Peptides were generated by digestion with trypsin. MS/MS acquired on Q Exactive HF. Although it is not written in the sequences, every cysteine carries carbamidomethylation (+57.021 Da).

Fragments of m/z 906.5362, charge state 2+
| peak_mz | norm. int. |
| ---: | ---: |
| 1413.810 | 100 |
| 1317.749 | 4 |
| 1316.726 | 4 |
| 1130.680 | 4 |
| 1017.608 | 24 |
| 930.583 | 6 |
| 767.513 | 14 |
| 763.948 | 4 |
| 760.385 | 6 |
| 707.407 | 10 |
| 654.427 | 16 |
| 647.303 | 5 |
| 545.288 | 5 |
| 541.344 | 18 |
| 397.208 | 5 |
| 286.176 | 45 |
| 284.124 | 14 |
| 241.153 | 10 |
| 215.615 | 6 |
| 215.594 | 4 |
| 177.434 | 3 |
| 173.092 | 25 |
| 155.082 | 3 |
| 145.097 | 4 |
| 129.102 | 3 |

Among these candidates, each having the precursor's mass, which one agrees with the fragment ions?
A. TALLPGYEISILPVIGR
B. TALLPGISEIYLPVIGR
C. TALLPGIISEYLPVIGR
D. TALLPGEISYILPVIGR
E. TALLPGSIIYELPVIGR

Choose D, TALLPGEISYILPVIGR.

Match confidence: confident, 99%
Labelled peaks: 541.344 (y5), 654.427 (y6), 767.513 (y7), 930.583 (y8), 1017.608 (y9), 1130.680 (y10), 1413.810 (y13), 707.407 (y13(2+)), 763.948 (y14(2+)), 173.092 (b2), 286.176 (b3), 155.082 (b2-18), 145.097 (a2), 284.124 (internal PGE), 397.208 (internal LPGE), 647.303 (internal PGEISY)